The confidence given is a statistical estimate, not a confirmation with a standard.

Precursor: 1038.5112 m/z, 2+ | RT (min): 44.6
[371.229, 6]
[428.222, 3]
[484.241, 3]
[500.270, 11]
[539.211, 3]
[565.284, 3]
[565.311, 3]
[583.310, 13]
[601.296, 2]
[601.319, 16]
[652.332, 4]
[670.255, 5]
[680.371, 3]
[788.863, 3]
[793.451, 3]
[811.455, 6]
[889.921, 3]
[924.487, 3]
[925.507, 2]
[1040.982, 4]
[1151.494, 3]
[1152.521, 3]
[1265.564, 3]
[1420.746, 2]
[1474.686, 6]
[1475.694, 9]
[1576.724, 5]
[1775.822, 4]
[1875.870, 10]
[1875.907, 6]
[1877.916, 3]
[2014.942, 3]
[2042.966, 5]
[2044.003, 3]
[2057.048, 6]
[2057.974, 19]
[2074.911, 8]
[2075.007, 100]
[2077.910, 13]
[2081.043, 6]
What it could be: none found
Precursor neutral mass: 2075.008 Da

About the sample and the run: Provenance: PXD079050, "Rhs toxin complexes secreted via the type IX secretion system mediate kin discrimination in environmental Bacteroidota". In terms of species, the sample is from Chryseobacterium nematophagum. Peptides were generated by digestion with trypsin. Analysis was carried out on timsTOF HT.